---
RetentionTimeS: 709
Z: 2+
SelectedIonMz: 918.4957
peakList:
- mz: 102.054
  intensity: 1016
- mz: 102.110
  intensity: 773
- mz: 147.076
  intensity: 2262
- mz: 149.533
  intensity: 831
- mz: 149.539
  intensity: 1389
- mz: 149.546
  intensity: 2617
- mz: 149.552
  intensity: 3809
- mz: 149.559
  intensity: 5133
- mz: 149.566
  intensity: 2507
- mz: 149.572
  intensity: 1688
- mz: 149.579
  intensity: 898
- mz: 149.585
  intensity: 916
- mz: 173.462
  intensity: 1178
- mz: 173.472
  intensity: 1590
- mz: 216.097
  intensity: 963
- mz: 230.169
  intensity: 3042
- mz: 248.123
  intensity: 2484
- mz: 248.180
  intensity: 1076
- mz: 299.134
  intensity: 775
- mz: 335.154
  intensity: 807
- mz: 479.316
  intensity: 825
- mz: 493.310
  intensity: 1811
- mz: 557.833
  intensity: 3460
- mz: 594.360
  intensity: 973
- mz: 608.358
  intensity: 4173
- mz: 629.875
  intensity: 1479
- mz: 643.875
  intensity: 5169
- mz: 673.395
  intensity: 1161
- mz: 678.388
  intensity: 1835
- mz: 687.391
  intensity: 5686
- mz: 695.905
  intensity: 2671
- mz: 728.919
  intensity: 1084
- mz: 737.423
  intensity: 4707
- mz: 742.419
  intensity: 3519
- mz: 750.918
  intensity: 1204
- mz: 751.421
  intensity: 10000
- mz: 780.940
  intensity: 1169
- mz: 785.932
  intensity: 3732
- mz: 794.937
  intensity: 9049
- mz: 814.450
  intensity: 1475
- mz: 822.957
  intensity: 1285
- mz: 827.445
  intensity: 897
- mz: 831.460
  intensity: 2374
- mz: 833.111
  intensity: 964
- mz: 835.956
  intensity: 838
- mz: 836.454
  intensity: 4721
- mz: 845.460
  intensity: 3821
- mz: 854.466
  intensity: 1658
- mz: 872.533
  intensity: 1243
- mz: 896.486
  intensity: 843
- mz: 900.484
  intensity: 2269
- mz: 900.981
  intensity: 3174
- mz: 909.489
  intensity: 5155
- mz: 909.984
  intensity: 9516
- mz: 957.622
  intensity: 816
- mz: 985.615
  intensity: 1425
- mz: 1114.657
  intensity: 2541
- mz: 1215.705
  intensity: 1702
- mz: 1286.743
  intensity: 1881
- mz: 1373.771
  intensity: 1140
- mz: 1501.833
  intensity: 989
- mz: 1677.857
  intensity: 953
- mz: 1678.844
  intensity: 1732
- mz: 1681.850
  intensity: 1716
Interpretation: [TMT6plex]-GNNK[TMT6plex]LETASQSTQ
Certainty: 99%
Mods: a TMT 6/10/11-plex tag on the N-terminus and a TMT 6/10/11-plex tag on K4
Elemental formula: C70[13C]8H132N20[15N]2O28
Calculated mass: 1834.9790 Da
Error: -1.2 ppm
Bonds covered: 9 of 12
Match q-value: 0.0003
Order not shown by the fragments: G1-K4
Matched peaks: 751.42 b10^2+, 909.98 prec-17^2+, 794.94 b11^2+, 687.39 b9^2+, 643.88 b8^2+, 909.49 prec-18^2+, 836.45 b12-18^2+, 608.36 b7^2+, 845.46 b12^2+, 785.93 b11-18^2+, 742.42 b10-18^2+, 557.83 b6^2+, 230.17 cleaved tag, 1114.66 b6, 248.12 y2, 147.08 y1, 1286.74 b8, 678.39 b9-18^2+, 1215.71 b7, 985.62 b5, 872.53 b4, 1373.77 b9, 102.05 immonium E, 1501.83 b10, 216.10 SQ internal, 957.62 a5, 335.15 y3

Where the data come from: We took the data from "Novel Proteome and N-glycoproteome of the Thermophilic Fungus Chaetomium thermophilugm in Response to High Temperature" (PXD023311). Sample: Thermochaetoides thermophila. The study asks how the thermophilic fungus Chaetomium thermophilum adapts to high temperature. Mycelia grown for 3 days at the minimum, optimum and maximum growth temperatures (30, 50 and 55 °C) were compared by TMT-labelled quantitative proteomics and HILIC-enriched N-glycoproteomics. Conditions of this sample: strain: CGMCC 3.17990; material: mycelium; medium: CCM medium; time: 3 days growth; temperature: 30, 50 and 55 °C mixed in one TMT set; fraction: 1. Proteins were cut into peptides with trypsin. How were the spectra acquired? On Q Exactive Plus, using HCD.